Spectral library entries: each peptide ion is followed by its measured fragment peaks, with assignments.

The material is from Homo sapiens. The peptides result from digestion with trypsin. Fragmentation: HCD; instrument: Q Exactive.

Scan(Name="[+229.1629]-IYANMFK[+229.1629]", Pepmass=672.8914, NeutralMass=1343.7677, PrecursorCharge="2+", m_z=[120.08, 136.08, 158.09, 173.15, 175.12, 186.15, 188.16, 197.13, 227.10, 230.17, 248.18, 315.26, 318.12, 329.24, 335.15, 343.25, 361.21, 365.24, 376.28, 429.25, 434.26, 459.78, 461.27, 473.33, 484.76, 489.27, 506.32, 513.34, 523.34, 544.22, 547.34, 561.24, 570.38, 574.36, 577.36, 598.82, 602.35, 621.34, 629.85, 654.39, 659.37, 661.39, 675.41, 678.38, 683.47, 685.39, 691.40, 692.38, 703.40, 708.31, 763.43, 768.43, 797.55, 817.44, 821.40, 822.45, 835.45, 839.46, 936.42, 964.50, 1002.53, 1049.51, 1187.65, 1190.65], rel_int=[15, 9, 5, 5, 18, 6, 9, 5, 6, 100, 26, 17, 7, 7, 21, 23, 13, 6, 38, 10, 15, 5, 5, 6, 7, 33, 10, 7, 10, 13, 10, 16, 14, 10, 7, 7, 25, 7, 5, 6, 10, 9, 6, 19, 9, 15, 12, 9, 33, 7, 5, 8, 5, 6, 20, 6, 5, 7, 10, 10, 10, 8, 8, 7], label=["immonium F", "immonium Y", "", "", "", "", "", "", "", "whole tag", "", "a1+", "", "", "", "b1+", "", "", "y1+", "", "", "", "", "", "", "", "b2+", "", "y2+", "", "", "", "", "", "b3+", "", "", "", "", "y3+", "", "", "", "", "", "", "b4+", "", "", "", "", "y4+", "", "", "", "", "", "y5+", "", "", "y6+", "", "", ""])
Assignment confidence: 0.99